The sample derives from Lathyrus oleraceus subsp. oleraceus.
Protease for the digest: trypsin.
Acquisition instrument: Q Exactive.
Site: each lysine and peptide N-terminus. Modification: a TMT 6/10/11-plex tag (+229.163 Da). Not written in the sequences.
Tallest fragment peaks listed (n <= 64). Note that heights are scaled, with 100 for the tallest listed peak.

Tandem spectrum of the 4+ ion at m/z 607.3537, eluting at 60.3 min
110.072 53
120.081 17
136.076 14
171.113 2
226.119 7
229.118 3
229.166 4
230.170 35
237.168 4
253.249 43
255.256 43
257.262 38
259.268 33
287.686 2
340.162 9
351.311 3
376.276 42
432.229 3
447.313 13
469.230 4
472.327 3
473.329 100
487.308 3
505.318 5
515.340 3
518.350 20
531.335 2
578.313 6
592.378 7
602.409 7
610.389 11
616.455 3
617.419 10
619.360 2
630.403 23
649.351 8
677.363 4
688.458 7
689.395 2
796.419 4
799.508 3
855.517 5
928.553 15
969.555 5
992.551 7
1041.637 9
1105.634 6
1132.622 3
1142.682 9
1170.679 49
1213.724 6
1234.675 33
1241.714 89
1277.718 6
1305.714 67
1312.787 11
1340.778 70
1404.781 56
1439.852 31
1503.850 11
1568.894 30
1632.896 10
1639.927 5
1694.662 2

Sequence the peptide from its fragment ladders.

The precursor appears at m/z 607.3537 with charge 4+; its neutral mass is 2425.386 Da.

y ions read from the C-terminal end; the starting point is water plus a proton (19.018):
y1 376.276: +357.258 = K(+229.16)
y2 473.329: +97.053 = P
y3 610.389: +137.060 = H
Spacing between the final y ion and MH+: 1816.00 = a gap that this step does not resolve

Stepping through the b ions from the N-terminus, beginning from a proton (1.007):
b ion 992.551: +991.544 = a gap that this step does not resolve
b ion 1105.634: +113.083 = L/I
b ion 1234.675: +129.041 = E
b ion 1305.714: +71.039 = A
b ion 1404.781: +99.067 = V
b ion 1503.850: +99.069 = V
b ion 1632.896: +129.046 = E

b 1632.896 plus y 610.389 differs from the neutral mass plus two protons by 184.12 = a gap (could be A + L/I, in either order)

Result: [gap 991.544]LEAVVE[gap 184.12]HPK, incomplete where a mass is shown. I and L are not distinguished.

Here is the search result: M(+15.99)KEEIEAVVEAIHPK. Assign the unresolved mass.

(+229.16)-M(+15.99)K(+229.16)EE weighs 991.541, for the gap of 991.544.
AI weighs 184.121, for the gap of 184.12.
The peptide's calculated mass is 2425.386 Da.

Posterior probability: 99%
Ions assigned: immonium H (110.072); tag ion (230.170); y2 2+ (237.168); y1 (376.276); y2 (473.329); y3-H2O (592.378); y3 (610.389); b3-CH4SO (799.508); b4-CH4SO (928.553); b4 (992.551); b5-CH4SO (1041.637); b5 (1105.634); b6-CH4SO (1170.679); b6 (1234.675); b7-CH4SO (1241.714); a7 (1277.718); b7 (1305.714); b8-CH4SO (1340.778); b8 (1404.781); b9-CH4SO (1439.852); b9 (1503.850); b10-CH4SO (1568.894); b10 (1632.896); b11-CH4SO (1639.927)